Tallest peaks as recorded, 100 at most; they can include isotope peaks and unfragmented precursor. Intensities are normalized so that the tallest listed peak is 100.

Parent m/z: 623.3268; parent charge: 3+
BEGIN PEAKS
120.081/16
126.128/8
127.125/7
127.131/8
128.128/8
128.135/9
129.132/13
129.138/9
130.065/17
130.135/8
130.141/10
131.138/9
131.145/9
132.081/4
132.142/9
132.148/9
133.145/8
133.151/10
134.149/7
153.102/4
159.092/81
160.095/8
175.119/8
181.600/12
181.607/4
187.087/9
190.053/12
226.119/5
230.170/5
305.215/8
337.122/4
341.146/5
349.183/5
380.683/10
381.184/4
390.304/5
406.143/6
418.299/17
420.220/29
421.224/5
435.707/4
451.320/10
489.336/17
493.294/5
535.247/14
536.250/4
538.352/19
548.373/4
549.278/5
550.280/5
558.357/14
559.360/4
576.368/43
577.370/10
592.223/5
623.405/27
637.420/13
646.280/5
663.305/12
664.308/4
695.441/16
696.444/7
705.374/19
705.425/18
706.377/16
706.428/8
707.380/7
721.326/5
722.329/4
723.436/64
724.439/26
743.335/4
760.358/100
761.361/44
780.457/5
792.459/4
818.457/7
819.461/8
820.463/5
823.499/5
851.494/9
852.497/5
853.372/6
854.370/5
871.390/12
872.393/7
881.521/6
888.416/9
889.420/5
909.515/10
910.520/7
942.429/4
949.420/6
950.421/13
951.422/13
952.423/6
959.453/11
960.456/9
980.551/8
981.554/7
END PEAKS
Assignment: (tmtpro)-LASFWAQPQDASSR
Confidence: firm
Lower-ranked matches: none close
Modified residues: a TMTpro tag on the N-terminus; Elemental formula: C77[13C]7H127N21[15N]2O25; Monoisotopic mass: 1866.9549 Da; Error: +2.0 ppm; Intensity explained: 74%; Source protein: Acylglycerol kinase, mitochondrial (Agk, Q9ESW4); Position in protein: 282-295; Taxon: Mus musculus
Fragment matches:
immonium F 120.081
reporter ion 126.128
reporter ion 127.125
reporter ion 127.131
reporter ion 128.128
reporter ion 128.135
reporter ion 129.132
reporter ion 129.138
reporter ion 130.135
reporter ion 130.141
reporter ion 131.138
reporter ion 131.145
reporter ion 132.142
reporter ion 132.148
reporter ion 133.145
reporter ion 133.151
reporter ion 134.149
immonium W 159.092
immonium W isotope 160.095
y1 175.119
internal-QP 226.119
whole tag 305.215
internal-PQD 341.146
y3 349.183
y7++ 380.683
y7++ isotope 381.184
a1 390.304
b1 418.299
y4 420.220
y4 isotope 421.224
y8-H2O++ 435.707
b2 489.336
y5 535.247
y5 isotope 536.250
a3 548.373
b3-H2O 558.357
b3-H2O isotope 559.360
b3 576.368
b3 isotope 577.370
y6-NH3 646.280
y6 663.305
y6 isotope 664.308
a4 695.441
a4 isotope 696.444
b4-H2O 705.425
b4-H2O isotope 706.428
b4 723.436
b4 isotope 724.439
y7-NH3 743.335
y7 760.358
y7 isotope 761.361
y8-NH3 871.390
y8-NH3 isotope 872.393
a5 881.521
y8 888.416
y8 isotope 889.420
b5 909.515
b5 isotope 910.520
y9-NH3 942.429
y9 959.453
y9 isotope 960.456
b6 980.551
b6 isotope 981.554

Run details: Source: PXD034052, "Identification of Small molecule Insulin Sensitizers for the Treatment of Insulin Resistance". In terms of species, the sample is from Mus musculus. Sample details: multiplex: pooled TMTpro-16plex channels of mixed experimental conditions. Peptides were generated by digestion with trypsin. MS2 spectra: HCD, acquired on Orbitrap Eclipse.